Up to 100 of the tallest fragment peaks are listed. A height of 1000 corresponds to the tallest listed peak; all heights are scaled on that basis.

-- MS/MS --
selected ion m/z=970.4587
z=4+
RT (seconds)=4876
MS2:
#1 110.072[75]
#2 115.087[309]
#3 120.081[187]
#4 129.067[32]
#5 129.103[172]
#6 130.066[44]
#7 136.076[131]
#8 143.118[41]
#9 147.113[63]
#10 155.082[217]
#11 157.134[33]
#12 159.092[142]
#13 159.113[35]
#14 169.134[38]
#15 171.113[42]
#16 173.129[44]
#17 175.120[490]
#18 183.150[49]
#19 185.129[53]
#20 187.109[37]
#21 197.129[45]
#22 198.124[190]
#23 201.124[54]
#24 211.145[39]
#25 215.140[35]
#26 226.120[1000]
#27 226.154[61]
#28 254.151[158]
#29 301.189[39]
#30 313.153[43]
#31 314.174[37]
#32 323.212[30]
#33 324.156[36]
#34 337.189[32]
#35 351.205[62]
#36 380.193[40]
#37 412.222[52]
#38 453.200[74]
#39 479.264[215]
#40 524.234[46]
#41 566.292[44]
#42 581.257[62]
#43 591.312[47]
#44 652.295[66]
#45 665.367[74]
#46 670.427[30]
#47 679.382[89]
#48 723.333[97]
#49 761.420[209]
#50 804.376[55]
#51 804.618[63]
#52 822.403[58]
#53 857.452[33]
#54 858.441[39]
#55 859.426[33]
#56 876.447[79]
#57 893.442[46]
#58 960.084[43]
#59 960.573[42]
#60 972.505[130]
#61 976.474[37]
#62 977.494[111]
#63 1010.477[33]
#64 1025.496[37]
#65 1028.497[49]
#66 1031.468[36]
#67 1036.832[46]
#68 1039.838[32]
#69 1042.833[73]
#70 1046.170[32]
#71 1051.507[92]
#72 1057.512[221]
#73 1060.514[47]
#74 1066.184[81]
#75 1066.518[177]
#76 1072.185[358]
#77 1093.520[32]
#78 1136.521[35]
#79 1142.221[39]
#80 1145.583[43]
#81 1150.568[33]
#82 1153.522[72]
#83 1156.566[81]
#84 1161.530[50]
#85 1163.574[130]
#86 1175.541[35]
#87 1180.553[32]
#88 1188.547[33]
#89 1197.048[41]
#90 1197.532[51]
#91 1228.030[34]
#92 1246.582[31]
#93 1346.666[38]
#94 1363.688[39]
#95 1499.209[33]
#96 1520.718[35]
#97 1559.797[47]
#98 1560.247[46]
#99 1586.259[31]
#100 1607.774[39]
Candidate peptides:
  VSPQPGVPPEEAGAAVAAESSTGTWTTVWTDGLTSLDR and a potassium ion in place of a proton (+37.956 Da), position not fixed by the fragments - uncertain, 40%
Observed mass: 3877.806 Da
Fragment ions: W immonium at 159.092, a2+ at 159.113, y1+ at 175.120, b2+ at 187.109, internal PGV at 254.151, internal SPQ at 313.153, internal PPE at 324.156, internal PGVP at 351.205, internal PQPG at 380.193, b4+ at 412.222, internal PPEE at 453.200, internal PQPGV at 479.264, internal PPEEA at 524.234, b6+ at 566.292, internal PPEEAG at 581.257, y5+ at 591.312, b7+ at 665.367, y7+ at 761.420, y8-H2O+ at 858.441, y8-NH3+ at 859.426, y8+ at 876.447, y9+ at 977.494, y21++ at 1161.530, y10+ at 1163.574, y22++ at 1197.048, y23++ at 1246.582, y12-NH3+ at 1346.666, y12+ at 1363.688

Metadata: The peptides come from proteins digested with trypsin. Tandem mass spectra were obtained by HCD.